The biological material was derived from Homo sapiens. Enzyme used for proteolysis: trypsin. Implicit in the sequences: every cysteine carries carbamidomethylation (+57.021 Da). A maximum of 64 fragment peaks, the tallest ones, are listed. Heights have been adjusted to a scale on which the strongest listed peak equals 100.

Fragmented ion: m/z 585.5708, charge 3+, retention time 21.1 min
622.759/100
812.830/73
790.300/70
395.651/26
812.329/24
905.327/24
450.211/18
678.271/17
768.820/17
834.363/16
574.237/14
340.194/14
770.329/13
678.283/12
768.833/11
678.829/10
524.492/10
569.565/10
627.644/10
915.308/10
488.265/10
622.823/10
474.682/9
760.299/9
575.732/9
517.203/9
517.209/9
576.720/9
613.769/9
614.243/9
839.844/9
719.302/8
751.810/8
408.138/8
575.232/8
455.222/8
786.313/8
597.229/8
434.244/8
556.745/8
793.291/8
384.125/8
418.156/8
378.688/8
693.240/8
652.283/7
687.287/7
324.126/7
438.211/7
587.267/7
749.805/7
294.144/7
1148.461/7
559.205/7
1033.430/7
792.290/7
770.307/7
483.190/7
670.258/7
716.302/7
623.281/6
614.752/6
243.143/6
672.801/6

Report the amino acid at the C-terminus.
Arginine, written R.

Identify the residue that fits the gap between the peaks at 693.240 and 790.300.
For a gap of 97.060, the match is proline (P), with residue mass 97.053.

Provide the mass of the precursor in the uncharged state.
First m/z − 1.00728, then × 3: 1753.691 Da.

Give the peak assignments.
395.651 -> y6(2+) | 450.211 -> y4 | 517.209 -> y8(2+) | 574.237 -> y9(2+) | 614.243 -> y10-17(2+) | 622.759 -> y10(2+) | 678.271 -> y11-18(2+) | 687.287 -> y11(2+) | 693.240 -> y5 | 760.299 -> y12-17(2+) | 768.820 -> y12(2+) | 790.300 -> y6 | 812.329 -> y13(2+) | 905.327 -> y7 | 1033.430 -> y8

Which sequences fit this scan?
MSYEPNKDPY(ph)GSMR, probability 99%

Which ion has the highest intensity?
Ion y10(2+) is the peak at m/z 622.759: the last 10 residues (PNKDPYGSMR), charge 2+.

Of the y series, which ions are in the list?
y4, y5, y6, y7, y8, y9, y10, y11, y12 and y13.

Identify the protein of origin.
AT-rich interactive domain-containing protein 1A (ARID1A, O14497), residues 1224 to 1237.